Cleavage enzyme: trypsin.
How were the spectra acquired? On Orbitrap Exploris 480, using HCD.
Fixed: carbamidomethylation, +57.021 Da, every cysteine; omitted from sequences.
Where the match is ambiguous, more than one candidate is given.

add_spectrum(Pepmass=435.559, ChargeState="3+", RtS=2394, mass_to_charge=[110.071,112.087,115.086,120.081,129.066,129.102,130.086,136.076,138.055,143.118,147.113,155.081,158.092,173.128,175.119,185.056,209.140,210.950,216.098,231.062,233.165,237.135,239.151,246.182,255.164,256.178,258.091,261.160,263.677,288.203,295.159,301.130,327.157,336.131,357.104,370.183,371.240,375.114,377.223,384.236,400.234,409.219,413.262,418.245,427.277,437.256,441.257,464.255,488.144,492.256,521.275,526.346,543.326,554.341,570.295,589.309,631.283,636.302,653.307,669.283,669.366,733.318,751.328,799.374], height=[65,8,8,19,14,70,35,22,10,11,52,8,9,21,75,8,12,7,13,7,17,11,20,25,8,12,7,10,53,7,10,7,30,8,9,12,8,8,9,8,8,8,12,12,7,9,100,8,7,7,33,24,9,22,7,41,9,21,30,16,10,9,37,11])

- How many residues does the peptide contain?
  Number of residues: 12.

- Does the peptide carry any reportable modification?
  Nope.

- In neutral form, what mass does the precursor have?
  1303.655 Da, where the mass equals 3 times (m/z − 1.00728).

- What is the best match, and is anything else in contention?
  VRQGIDDGSMVK (confidence 99%)

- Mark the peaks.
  [(112.09, "immonium R-17"), (120.08, "b2-17^2"), (129.10, "y1-18"), (130.09, "y1-17"), (147.11, "y1"), (239.15, "b2-17"), (246.18, "y2"), (256.18, "b2"), (375.11, "int. DDGS"), (377.22, "y3"), (384.24, "b3"), (413.26, "a4"), (441.26, "b4"), (464.26, "y4"), (521.28, "y5"), (526.35, "a5"), (554.34, "b5"), (636.30, "y6"), (669.37, "b6"), (733.32, "y7-18"), (751.33, "y7")]

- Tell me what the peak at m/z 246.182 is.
  Peak at m/z 246.182, assigned y2: the last 2 residues (VK), charge 1+.

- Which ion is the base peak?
  Identity of m/z 441.257: b4 - the first 4 residues (VRQG), charge 1+.

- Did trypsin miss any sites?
  1 found, after R2.